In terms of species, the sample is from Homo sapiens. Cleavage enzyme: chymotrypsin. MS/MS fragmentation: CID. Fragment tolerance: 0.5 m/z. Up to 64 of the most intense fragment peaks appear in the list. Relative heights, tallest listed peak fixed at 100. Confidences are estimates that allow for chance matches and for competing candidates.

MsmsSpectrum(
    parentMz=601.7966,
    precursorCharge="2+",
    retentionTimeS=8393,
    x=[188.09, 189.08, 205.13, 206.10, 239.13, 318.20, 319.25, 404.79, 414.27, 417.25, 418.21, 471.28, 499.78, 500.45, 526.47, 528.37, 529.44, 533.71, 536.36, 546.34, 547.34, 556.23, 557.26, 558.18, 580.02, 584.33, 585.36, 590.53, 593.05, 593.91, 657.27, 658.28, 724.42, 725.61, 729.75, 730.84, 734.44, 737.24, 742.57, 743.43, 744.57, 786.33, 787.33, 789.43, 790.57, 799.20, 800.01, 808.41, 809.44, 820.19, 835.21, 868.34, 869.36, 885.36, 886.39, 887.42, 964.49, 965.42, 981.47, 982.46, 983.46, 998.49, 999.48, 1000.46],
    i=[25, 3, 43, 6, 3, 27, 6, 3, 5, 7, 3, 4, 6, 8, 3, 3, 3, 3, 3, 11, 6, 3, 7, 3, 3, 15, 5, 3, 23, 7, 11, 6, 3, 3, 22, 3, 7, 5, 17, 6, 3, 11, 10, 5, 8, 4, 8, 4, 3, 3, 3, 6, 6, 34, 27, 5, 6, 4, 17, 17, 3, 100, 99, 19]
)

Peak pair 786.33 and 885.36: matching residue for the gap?
The gap comes to 99.03. The residue that fits is valine (V), residue mass 99.07.

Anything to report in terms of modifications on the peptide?
No, nothing to report.

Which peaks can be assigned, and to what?
205.13 (y(1) +W) | 318.20 (y(2) +I) | 417.25 (y(3) +V) | 546.34 (y(4) +E) | 789.43 (y(6) +NE) | 414.27 (b(3) +NWI) | 657.27 (b(5) +NE) | 786.33 (b(6) +E) | 885.36 (b(7) +V) | 998.49 (b(8) +I) | 188.09 (y(1)-NH3) | 868.34 (b(7)-NH3) | 981.47 (b(8)-NH3) | 593.05 (parent-H2O++) | 658.28 (b(5) isotope)

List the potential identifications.
NWINEEVIW
Chance of being right: 0.99

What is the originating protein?
Pro-epidermal growth factor (EGF, P01133), residues 124 to 132.

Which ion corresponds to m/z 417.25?
The ion at m/z 417.25 is y(3), corresponding to the last 3 residues (VIW), charge 1+.

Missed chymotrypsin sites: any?
No cut occurred after W2, so the count is 1.